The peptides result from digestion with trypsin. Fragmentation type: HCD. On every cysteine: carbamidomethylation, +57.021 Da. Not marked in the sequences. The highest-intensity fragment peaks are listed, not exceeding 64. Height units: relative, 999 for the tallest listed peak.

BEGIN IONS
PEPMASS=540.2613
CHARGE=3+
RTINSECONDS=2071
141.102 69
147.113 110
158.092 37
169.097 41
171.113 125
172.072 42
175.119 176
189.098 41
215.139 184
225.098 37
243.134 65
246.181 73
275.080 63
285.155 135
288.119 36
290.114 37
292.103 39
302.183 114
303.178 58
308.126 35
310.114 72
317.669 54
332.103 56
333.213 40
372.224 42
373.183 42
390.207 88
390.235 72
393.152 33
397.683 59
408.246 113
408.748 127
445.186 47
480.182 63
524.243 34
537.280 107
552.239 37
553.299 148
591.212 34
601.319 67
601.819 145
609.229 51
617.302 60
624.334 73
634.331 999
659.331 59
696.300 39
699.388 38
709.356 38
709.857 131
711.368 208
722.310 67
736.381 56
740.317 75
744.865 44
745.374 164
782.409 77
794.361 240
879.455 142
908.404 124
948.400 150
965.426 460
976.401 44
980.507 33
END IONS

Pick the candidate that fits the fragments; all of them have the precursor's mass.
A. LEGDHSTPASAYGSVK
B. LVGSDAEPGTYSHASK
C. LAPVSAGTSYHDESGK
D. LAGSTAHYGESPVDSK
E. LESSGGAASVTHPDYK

Option A.

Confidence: 99%
Fragment ions:
ion	m/z
y1	147.113
y2	246.181
y3	333.213
y4	390.235
y5	553.299
y6	624.334
y7	711.368
y8	782.409
y9	879.455
y10	980.507
b2	243.134
b5	552.239
b7	740.317
b9	908.404
y4-H2O	372.224
b7-H2O	722.310
a2	215.139
a5	524.243
internal YGS-H2O	290.114
internal YGS	308.126
internal GDH	310.114